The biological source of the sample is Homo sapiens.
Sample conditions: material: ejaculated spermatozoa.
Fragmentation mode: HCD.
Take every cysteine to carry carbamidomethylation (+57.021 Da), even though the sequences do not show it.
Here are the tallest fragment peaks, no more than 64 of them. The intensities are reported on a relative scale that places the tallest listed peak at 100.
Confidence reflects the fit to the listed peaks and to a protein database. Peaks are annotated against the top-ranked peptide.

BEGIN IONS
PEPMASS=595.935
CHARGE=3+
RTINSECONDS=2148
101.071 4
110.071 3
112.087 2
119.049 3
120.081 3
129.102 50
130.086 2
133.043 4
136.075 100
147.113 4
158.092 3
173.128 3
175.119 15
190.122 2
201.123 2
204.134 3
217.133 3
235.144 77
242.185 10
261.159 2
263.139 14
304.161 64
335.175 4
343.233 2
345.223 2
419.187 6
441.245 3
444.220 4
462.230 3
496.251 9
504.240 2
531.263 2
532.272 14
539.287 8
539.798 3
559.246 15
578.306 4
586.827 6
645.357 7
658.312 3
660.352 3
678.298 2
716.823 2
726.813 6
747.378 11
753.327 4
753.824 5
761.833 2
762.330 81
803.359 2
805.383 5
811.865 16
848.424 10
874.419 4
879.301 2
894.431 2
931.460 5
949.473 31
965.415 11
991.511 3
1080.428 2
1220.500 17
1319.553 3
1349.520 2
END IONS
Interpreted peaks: {"112.087": "imm. R-NH3", "133.043": "imm. C(cam)", "136.075": "imm. Y", "158.092": "y1-NH3+", "175.119": "y1+", "235.144": "a2+", "263.139": "b2+", "304.161": "y2+", "419.187": "y3+", "444.220": "ATRD internal", "532.272": "y4+", "645.357": "y5+", "726.813": "y11++", "753.327": "y12-H2O++", "753.824": "y12-NH3++", "762.330": "y12++", "803.359": "b7-H2O+", "805.383": "y6+", "811.865": "y13++", "965.415": "y7+"}
Sequence: YVATRDN[+0.9840]CCILDER
Estimated confidence: 0.99
Also possible: -
Modifications: deamidation on N7
Formula: C72H116N22O27S2
Explained intensity: 63%
From protein: Fibrinogen gamma chain (FGG, P02679)
Protein positions: 27-40
Organism: Homo sapiens
Order not fixed by the main ion series: T4-N7